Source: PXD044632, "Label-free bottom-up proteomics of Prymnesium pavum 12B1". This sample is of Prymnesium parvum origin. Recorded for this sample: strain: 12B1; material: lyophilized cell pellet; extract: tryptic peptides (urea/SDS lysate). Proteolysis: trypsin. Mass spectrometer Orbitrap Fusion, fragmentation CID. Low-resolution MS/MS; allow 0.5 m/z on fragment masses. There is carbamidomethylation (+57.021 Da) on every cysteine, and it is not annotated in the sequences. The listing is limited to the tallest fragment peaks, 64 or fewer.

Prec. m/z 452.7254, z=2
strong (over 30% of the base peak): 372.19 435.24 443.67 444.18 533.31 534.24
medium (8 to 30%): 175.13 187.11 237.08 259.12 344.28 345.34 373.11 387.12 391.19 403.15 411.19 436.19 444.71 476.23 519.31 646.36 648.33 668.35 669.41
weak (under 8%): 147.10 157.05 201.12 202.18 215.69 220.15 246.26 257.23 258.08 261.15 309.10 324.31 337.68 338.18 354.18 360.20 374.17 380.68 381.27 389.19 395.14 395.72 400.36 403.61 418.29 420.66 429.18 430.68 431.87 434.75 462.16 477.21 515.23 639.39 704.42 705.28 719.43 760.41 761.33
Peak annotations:
ion	m/z
y1	147.10
y2-NH3	187.11
b4	259.12
y3	261.15
a5 or y4-H2O	344.28
b5-H2O	354.18
b5	372.19
b5 13C	373.11
b6-H2O	411.19
b6	429.18
prec-H2O 2+	443.67
y6	476.23
y6 13C	477.21
y7	533.31
y7 13C	534.24
y8	646.36
y10	760.41
y10 13C	761.33
Sequences that fit:
1. SGGGIGGGTGGK (prob. 0.99)
Modified residues: none; Molecular formula: C35H61N13O15; Precursor mass error: -5.3 ppm; Intensity explained: 46%; Source protein: Uncharacterized protein (AB1Y20_019231, A0AB34JTI3)